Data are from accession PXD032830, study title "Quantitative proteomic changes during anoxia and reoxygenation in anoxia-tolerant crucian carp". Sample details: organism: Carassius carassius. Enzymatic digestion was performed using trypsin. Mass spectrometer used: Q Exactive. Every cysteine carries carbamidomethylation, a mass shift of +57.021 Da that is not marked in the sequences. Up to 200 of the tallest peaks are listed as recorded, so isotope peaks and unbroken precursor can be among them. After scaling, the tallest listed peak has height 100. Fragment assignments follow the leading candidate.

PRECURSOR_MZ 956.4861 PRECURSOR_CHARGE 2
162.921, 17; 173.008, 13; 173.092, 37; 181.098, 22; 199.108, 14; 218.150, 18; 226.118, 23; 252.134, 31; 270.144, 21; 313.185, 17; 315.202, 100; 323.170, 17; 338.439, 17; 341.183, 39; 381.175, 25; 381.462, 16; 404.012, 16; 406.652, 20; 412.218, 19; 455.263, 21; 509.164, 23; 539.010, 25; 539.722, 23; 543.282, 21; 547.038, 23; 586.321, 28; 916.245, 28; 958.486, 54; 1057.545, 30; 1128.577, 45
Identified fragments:
218.150,y(2)
315.202,y(3)
586.321,y(6)
958.486,y(10)
1057.545,y(11)
1128.577,y(12)
173.092,b(2)
381.175,b(4)-H2O
181.098,PT-H2O internal
199.108,PT internal
252.134,PTA-H2O internal
270.144,PTA internal
313.185,AAAV internal
341.183,PTAA internal
412.218,PTAAA internal
Candidate: TAEPTAAAAAVTEAAAAEPAK
How sure: 0.90
Elemental formula: C81H134N22O31
Precursor error: -0.5 ppm
Cleavages seen: 7 of 20
Residues the ladder does not order: T1-A2, E3-A9, T12-A15, A16-E18, A20-K21